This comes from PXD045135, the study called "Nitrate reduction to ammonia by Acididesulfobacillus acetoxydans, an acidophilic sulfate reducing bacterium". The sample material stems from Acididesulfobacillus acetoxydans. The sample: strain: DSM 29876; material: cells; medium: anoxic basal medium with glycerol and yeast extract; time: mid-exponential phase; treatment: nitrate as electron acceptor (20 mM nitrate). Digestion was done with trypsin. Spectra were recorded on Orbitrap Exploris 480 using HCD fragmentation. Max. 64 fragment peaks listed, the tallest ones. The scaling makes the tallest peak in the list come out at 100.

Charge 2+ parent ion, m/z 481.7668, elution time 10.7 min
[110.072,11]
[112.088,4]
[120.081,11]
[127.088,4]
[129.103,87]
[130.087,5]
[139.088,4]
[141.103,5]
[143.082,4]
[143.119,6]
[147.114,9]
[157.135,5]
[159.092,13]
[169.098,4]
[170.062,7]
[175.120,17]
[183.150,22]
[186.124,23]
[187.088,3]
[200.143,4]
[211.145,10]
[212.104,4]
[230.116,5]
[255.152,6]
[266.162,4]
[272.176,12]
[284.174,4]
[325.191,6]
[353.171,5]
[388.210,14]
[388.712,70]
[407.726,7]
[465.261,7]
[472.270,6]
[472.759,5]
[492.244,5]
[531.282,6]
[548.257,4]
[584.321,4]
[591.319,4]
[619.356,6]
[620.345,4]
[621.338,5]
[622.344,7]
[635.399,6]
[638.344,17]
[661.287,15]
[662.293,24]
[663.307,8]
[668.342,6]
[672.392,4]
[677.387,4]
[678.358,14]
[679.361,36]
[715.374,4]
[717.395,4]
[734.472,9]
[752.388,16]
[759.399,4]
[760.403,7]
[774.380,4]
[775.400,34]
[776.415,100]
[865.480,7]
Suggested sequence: PLNPAWHK, 0.99
Modifications: none
Share of listed intensity explained: 33%
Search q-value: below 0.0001
Taxon: Acididesulfobacillus acetoxydans
Assigned peaks: 147.114 (y1); 284.174 (y2); 638.344 (y5); 752.388 (y6); 865.480 (y7); 211.145 (b2); 325.191 (b3); 679.361 (b6); 129.103 (y1-H2O); 130.087 (y1-NH3); 266.162 (y2-H2O); 183.150 (a2); 472.759 (prec-H2O^2); 110.072 (H immonium); 159.092 (W immonium)